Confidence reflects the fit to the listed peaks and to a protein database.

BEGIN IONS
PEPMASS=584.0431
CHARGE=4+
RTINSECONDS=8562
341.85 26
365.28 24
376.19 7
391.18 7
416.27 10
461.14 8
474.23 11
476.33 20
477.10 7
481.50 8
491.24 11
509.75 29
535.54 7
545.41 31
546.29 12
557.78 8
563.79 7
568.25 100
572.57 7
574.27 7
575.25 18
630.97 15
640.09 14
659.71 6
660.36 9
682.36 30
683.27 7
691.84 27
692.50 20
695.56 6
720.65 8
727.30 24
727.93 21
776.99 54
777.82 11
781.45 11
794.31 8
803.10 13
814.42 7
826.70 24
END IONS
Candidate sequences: {"(tmt)-DRLDMPYM(ox)DAVVHEIQR": "uncertain", "(tmt)-DRLDM(ox)PYMDAVVHEIQR": "uncertain"}
Positional isomers that this scan does not fully resolve.
Source protein: Cytochrome P450 2E1 (Cyp2e1, P05182)
Annotated peaks (first sequence):
| m/z | ion |
|---|---|
| 416.27 | y3 |
| 545.41 | y4 |
| 682.36 | y5 |
| 341.85 | y5^2 |
| 781.45 | y6 |
| 391.18 | y6^2 |
| 476.33 | y8^2 |
| 803.10 | y13^2 |
| 365.28 | b4^2 |
| 691.84 | b9^2 |
| 727.30 | b10^2 |
| 776.99 | b11^2 |
| 826.70 | b12^2 |
| 546.29 | y4+i |
| 683.27 | y5+i |

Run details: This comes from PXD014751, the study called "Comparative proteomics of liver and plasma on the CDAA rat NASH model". Sample source (organism): Rattus norvegicus. Sample details: strain: Han Wistar (RjHan:WI); time: 12 weeks on diet; diet: CDAA and CSAA animals mixed in one TMT plex. The protein sample was treated with trypsin for digestion. Fragmentation by CID; spectra measured on Orbitrap Fusion Lumos. Fragment m/z values are accurate only to about 0.5.